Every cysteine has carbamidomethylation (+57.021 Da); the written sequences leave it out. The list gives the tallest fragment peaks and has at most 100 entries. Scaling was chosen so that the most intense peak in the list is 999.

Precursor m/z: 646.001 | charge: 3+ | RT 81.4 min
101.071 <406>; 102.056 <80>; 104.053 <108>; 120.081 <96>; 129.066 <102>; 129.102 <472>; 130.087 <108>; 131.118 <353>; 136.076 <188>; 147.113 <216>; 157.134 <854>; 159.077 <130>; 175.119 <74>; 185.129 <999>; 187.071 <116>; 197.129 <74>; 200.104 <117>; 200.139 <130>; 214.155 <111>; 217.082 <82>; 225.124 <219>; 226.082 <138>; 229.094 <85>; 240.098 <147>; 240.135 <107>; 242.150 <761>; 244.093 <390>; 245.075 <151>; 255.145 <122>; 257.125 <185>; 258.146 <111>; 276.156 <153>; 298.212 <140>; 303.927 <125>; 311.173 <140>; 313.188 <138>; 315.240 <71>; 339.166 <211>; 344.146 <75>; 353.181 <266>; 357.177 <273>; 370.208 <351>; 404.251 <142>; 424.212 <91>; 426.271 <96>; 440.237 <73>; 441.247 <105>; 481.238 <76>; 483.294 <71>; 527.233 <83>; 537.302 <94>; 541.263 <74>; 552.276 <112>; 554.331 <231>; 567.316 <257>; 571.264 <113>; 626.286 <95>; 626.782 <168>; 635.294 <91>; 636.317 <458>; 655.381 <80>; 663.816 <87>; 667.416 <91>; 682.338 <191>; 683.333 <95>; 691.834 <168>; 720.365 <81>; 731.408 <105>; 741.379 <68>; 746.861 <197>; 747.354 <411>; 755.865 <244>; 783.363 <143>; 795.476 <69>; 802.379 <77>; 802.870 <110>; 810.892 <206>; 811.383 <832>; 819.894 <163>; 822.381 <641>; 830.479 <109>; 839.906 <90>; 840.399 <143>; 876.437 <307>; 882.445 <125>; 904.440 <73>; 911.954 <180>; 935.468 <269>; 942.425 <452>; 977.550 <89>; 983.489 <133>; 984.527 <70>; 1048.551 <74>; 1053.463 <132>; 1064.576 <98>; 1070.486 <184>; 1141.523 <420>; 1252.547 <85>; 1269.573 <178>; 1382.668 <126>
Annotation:
imm(Q) 101.071
imm(E) 102.056
imm(M) 104.053
y1-H2O 129.102
y1-NH3 130.087
imm(Y) 136.076
y1 147.113
a2 157.134
b2 185.129
int QA 200.104
int LQ-CO 214.155
int ED-CO 217.082
int LQ 242.150
int ED 245.075
int QQ 257.125
y2-H2O 258.146
y2 276.156
b3 298.212
int ALQ 313.188
int LQQ 370.208
y3 404.251
b4 426.271
int ALQQ 441.247
int LQQL 483.294
y8-NH3(2+) 527.233
b5-NH3 537.302
b5 554.331
y4 567.316
y9(2+) 571.264
y10-H2O(2+) 626.286
y10-NH3(2+) 626.782
y10(2+) 635.294
b6 667.416
y5 682.338
y11(2+) 691.834
y12-H2O(2+) 746.861
y12-NH3(2+) 747.354
y12(2+) 755.865
b7 795.476
y13-H2O(2+) 810.892
y6 811.383
y13(2+) 819.894
y14(2+) 876.437
y15(2+) 911.954
y7 942.425
b9-NH3 977.550
y8-NH3 1053.463
y8 1070.486
y9 1141.523
y10-NH3 1252.547
y10 1269.573
y11 1382.668
Sequence: LALQQLQAQMEDYKEK, probability 99%
Chemical formula: C84H138N22O28S | Theoretical neutral mass: 1934.9772 Da | Intensity explained: 63% | Bond coverage: 15 of 15 | Protein match: Cingulin (Cgn, P59242) | Residues: 855-870 | Stretches of unproven order: none

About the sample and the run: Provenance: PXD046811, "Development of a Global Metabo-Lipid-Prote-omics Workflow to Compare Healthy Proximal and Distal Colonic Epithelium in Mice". This sample is of Mus musculus origin. Recorded for this sample: genotype: wild type; health: healthy. Digested with trypsin. MS/MS on Q Exactive HF-X, fragmentation by HCD.